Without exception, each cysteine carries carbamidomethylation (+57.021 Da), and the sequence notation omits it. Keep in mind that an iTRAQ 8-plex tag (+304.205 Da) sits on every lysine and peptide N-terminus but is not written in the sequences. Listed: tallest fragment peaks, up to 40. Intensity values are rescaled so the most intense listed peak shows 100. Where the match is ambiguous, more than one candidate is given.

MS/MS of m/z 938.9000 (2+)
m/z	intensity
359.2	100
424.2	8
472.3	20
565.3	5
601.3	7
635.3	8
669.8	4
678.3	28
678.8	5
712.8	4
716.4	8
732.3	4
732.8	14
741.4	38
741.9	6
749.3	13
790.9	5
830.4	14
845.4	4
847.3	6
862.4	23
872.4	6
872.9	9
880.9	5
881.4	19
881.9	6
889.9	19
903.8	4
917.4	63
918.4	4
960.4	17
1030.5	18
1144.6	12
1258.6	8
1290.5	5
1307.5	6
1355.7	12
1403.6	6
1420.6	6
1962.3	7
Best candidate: S[+79.9663]FP[+15.9949]DANESPDEP[+15.9949]R (low); else S[+79.9663]FP[+15.9949]DANESP[+15.9949]DEPR (low)
The fragments leave the site open.
Labelled peaks, assuming the first:
ion	m/z
y6	716.4
y7	845.4
y9	1030.5
y11	1258.6
b1	472.3
b3	732.3
b4	847.3
b2-H2O	601.3
b4-H3PO4	749.3
b4-NH3	830.4
b7-NH3	1144.6
p-H3PO4++	889.9

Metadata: Species: Phaeodactylum tricornutum. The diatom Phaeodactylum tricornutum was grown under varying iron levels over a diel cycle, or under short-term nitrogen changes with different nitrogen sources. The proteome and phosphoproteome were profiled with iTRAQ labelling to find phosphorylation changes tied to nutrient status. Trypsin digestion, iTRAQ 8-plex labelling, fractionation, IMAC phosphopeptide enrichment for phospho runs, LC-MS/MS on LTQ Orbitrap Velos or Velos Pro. The sample: material: cells; fraction: fraction 1. The mass spectrometer used for acquisition was LTQ Orbitrap Velos. Fragments were measured at unit resolution, so match them within 0.5 m/z.